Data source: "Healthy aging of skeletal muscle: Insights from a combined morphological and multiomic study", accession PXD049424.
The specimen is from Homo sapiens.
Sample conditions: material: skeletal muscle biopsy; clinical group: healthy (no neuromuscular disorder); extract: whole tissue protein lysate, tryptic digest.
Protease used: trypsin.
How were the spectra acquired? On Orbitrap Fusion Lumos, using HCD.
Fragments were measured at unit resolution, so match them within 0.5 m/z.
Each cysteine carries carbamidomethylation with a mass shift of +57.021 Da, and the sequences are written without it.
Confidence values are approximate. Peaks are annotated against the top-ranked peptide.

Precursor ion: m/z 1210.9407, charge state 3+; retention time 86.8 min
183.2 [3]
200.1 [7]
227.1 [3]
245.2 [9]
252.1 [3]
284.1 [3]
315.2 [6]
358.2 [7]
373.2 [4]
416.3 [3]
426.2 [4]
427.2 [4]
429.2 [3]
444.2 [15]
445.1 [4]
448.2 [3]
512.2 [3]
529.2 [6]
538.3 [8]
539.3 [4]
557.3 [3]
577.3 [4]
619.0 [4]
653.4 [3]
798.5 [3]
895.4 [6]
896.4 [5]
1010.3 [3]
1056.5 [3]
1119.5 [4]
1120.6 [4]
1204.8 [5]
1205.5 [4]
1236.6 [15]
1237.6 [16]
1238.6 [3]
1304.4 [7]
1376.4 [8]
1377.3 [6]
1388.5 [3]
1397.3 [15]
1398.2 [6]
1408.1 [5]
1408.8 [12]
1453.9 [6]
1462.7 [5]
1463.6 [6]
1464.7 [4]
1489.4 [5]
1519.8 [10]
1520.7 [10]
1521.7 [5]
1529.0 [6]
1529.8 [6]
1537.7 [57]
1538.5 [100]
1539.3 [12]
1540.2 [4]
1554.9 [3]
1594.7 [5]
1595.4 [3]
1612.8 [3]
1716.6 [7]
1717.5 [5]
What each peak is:
538.3	y4
653.4	y5 +D
895.4	y7 +LE
1236.6	y10 +PED
619.0	y10 2+
1462.7	y12 +PE
1519.8	y13 +G
1304.4	y23 2+
1397.3	y25 2+ +SV
1453.9	y26 2+ +L
1489.4	y27 2+ +A
1537.7	y28 2+ +P
1716.6	y31 2+ +DEI
200.1	b2 +AQ
315.2	b3 +D
444.2	b4 +E
557.3	b5 +I
1056.5	b20 2+
245.2	y2-NH3
183.2	b2-NH3
426.2	b4-H2O
427.2	b4-NH3
1237.6	b24-H2O 2+
416.3	a4
445.1	b4 13C
1520.7	y13 13C
Match: AQDEIPALSVSRPQ[Deamidated]TGLSFLGPEPEDLEDLYSR
How sure: 0.35
Lower-ranked matches: something else [0.65]
Observed mass: 3629.800 Da